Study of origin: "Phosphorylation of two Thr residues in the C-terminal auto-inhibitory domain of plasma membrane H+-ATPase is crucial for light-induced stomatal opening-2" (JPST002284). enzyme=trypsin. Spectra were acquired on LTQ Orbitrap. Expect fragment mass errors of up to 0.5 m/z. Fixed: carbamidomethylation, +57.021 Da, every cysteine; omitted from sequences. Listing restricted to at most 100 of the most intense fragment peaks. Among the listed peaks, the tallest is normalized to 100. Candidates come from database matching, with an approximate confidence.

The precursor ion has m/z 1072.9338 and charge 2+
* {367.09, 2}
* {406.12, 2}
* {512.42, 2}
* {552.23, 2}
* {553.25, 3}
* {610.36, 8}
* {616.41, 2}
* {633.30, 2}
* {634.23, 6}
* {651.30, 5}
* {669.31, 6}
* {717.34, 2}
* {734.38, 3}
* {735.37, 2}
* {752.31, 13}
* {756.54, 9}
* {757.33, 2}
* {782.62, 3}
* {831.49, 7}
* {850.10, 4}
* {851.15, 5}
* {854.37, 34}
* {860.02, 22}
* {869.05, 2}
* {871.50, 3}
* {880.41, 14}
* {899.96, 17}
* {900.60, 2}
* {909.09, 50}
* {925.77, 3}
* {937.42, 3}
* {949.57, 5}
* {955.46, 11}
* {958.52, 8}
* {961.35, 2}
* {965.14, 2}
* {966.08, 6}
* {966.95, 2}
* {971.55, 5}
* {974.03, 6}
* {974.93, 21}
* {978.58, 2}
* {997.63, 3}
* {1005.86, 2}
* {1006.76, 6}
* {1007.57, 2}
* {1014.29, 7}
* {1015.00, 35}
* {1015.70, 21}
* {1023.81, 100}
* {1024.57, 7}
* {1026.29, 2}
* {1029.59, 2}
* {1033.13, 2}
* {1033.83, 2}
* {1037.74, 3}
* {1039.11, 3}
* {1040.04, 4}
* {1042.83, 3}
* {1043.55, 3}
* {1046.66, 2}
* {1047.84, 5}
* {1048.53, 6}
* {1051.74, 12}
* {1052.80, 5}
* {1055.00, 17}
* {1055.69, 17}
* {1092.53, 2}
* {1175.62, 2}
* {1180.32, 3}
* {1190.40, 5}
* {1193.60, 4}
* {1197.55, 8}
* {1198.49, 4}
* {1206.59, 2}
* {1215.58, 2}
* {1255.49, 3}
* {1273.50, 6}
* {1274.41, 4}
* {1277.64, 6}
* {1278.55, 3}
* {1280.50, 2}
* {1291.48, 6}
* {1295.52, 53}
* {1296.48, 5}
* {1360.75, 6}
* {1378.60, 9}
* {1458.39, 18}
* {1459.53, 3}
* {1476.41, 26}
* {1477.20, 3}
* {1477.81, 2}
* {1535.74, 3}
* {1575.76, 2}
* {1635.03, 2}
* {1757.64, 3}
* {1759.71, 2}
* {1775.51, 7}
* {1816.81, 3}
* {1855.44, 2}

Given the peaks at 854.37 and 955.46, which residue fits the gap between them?
That is a gap of 101.09, so it matches threonine (T) (residue mass 101.05).

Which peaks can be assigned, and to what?
610.36 is y6, 757.33 is y7 +F, 854.37 is y8 +P, 955.46 is y9 +T, 1295.52 is y12 +PEN, 1476.41 is y13 +T[+79.9663], 880.41 is y16^2 +PSV, 1816.81 is y17 +G, 909.09 is y17^2, 958.52 is y18^2 +V, 1015.70 is y19^2 +D, 669.31 is b7, 1190.40 is b11, 1291.48 is b12 +T, 1535.74 is b14 +PF, 512.42 is y6-98, 756.54 is y8-98, 937.42 is y9-18, 971.55 is y10-98, 1197.55 is y12-98, 1277.64 is y12-18, 1378.60 is y13-98, 831.49 is y16-98^2, 860.02 is y17-98^2, 899.96 is y17-18^2, 552.23 is b6-18, 651.30 is b7-18, 752.31 is b8-98, 978.58 is b10-98, 1092.53 is b11-98, 1193.60 is b12-98, 1273.50 is b12-18, 1048.53 is a10, 1023.81 is p-98^2, 1274.41 is b12-18 isotope, 1296.48 is y12 isotope

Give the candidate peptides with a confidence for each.
NDVGPSVT[+79.9663]PENTPFGGGS[+79.9663]PR
Conf.: firm
Other contenders: none found

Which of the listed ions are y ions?
y6, y7, y8, y9, y12, y13, y16, y17, y18 and y19.

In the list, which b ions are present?
b7, b11, b12 and b14.